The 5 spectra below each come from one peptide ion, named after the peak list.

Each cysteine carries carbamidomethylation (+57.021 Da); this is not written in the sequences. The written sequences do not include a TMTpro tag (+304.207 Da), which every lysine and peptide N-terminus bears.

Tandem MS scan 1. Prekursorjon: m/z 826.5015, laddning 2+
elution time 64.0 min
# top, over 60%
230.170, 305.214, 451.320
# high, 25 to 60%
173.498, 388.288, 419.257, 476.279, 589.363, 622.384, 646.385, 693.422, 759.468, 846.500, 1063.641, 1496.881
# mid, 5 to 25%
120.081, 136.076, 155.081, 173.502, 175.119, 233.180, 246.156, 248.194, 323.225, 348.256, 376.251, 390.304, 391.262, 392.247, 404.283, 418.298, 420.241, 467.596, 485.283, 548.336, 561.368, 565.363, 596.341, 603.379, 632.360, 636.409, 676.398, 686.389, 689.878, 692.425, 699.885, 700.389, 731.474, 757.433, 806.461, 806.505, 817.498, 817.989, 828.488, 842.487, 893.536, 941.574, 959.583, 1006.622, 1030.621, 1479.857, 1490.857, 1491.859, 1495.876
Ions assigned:
y1 451.320
tag ion 305.214
y4 693.422
b6 846.500
y3 622.384
b2 476.279
b4 646.385
b3 589.363
y8 1063.641
b5 759.468
b1 419.257
precursor-NH3^2 817.989
y6 893.536
a3 561.368
b7 959.583
y5 806.505
b8 1030.621
y2 565.363
y4-NH3 676.398
y7 1006.622
a1 391.262
b6-H2O 828.488
b7-H2O 941.574
y2-NH3 548.336
a5 731.474
precursor-H2O^2 817.498
Rank 1: NGLGLSLAGNK (secure, 99%)

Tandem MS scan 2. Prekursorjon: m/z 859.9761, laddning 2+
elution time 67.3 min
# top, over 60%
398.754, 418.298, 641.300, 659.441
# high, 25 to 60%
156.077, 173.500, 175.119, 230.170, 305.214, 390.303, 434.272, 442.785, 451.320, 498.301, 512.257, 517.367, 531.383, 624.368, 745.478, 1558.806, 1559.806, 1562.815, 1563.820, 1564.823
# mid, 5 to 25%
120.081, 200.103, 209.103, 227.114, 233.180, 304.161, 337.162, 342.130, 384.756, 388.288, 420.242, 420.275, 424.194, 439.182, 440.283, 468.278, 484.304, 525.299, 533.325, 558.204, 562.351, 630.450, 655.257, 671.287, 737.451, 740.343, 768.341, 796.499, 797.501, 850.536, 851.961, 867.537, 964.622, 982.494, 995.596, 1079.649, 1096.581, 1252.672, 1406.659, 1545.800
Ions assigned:
y5 641.300
tag ion 305.214
y1 175.119
y4 512.257
b3 624.368
b1 468.278
b2 525.299
a1 440.283
b4 737.451
y3-NH3 424.194
b5 850.536
y2 304.161
y8 982.494
Rank 1: YGVIILDEAHER (secure, 99%)

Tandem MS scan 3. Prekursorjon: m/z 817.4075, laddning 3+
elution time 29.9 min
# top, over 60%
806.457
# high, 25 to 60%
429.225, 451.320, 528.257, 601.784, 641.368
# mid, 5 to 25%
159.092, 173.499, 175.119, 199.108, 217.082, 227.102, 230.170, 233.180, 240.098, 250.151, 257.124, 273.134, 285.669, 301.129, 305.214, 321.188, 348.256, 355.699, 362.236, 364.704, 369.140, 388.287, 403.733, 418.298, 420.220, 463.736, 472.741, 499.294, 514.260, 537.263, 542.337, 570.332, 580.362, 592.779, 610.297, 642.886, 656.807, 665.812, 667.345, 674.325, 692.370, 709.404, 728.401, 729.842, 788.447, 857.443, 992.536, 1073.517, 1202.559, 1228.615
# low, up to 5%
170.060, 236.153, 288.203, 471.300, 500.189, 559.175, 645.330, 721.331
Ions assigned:
y4 806.457
b9^2 601.784
y1 451.320
b4 641.368
b6^2 429.225
b8-H2O^2 528.257
b8^2 537.263
b7-H2O^2 463.736
b10^2 665.812
y2 580.362
b7^2 472.741
b3 570.332
y4^2 403.733
y3 709.404
b6 857.443
Imm-W 159.092
y5 992.536
b6-H2O^2 420.220
b4^2 321.188
tag ion 305.214
b2 499.294
b3^2 285.669
b8 1073.517
b11^2 729.842
b9 1202.559
b5-H2O^2 355.699
b2^2 250.151
b5 728.401
b9-H2O^2 592.779
int QQ 257.124
b1 362.236
b5^2 364.704
int PE-CO 199.108
int PE 227.102
y4-H2O 788.447
b10-H2O^2 656.807
int SE 217.082
a3 542.337
a2 471.300
b11-NH3^2 721.331
Rank 1: GHAASESEEQQWPEEK (secure, 99%)

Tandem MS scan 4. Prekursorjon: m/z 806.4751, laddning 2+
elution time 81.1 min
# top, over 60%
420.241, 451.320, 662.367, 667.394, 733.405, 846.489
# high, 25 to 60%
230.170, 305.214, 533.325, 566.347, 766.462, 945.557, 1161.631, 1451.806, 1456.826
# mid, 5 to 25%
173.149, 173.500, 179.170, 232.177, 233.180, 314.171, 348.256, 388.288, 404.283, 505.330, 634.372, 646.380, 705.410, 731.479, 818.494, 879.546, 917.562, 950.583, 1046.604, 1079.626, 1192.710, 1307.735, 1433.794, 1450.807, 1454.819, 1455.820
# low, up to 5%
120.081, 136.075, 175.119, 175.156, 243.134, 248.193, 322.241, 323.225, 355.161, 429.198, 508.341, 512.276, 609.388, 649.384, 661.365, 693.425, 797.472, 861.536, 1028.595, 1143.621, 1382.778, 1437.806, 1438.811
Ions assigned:
b5 846.489
y1 451.320
b4 733.405
b1 420.241
b3 662.367
y3 667.394
b6 945.557
y4 766.462
tag ion 305.214
b2 533.325
y2 566.347
b8 1161.631
y6 950.583
y5 879.546
a5 818.494
a3 634.372
a4 705.410
y8 1192.710
y7 1079.626
a2 505.330
b7 1046.604
a6 917.562
int LEA 314.171
b8-H2O 1143.621
b7-H2O 1028.595
precursor-H2O^2 797.472
y3-H2O 649.384
y5-H2O 861.536
int LE 243.134
Rank 1: DLEALVTDK (secure, 99%)

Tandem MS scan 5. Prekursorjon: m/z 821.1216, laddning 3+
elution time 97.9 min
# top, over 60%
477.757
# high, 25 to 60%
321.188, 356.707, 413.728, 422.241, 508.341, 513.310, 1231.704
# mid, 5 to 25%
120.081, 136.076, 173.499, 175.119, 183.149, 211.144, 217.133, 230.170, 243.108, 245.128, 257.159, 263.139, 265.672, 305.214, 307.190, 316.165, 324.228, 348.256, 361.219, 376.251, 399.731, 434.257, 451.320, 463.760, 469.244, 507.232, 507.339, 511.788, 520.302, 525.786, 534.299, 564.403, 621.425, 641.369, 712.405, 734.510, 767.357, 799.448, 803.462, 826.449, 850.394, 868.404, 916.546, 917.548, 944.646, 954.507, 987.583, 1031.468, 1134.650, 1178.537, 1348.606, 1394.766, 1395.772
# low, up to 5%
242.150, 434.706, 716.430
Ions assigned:
b6^2 477.757
y11 1231.704
b5^2 413.728
b3^2 321.188
b4^2 356.707
b2 513.310
b7^2 534.299
b6-NH3^2 469.244
Imm-Y 136.076
b1 376.251
y7 803.462
Imm-F 120.081
int PFA 316.165
y9 987.583
y12+i 1395.772
y1 175.119
int PF 245.128
int PF-CO 217.133
b3 641.369
tag ion 305.214
y12 1394.766
a1 348.256
b4 712.405
y10 1134.650
y3 361.219
b5 826.449
b6 954.507
b7-NH3^2 525.786
b2^2 257.159
int NQ 243.108
y8 916.546
int QL 242.150
y6 716.430
Rank 1: AHQANQLYPFAISLIESVR (secure, 99%)

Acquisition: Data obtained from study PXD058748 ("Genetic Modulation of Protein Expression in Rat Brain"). Species of origin: Rattus norvegicus. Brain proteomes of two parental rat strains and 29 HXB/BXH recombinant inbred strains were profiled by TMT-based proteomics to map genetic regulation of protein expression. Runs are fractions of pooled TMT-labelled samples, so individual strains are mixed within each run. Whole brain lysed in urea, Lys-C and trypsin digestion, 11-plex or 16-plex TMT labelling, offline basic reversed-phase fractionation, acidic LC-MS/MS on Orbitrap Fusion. Proteins were digested with trypsin. MS/MS on Orbitrap Fusion, fragmentation by HCD.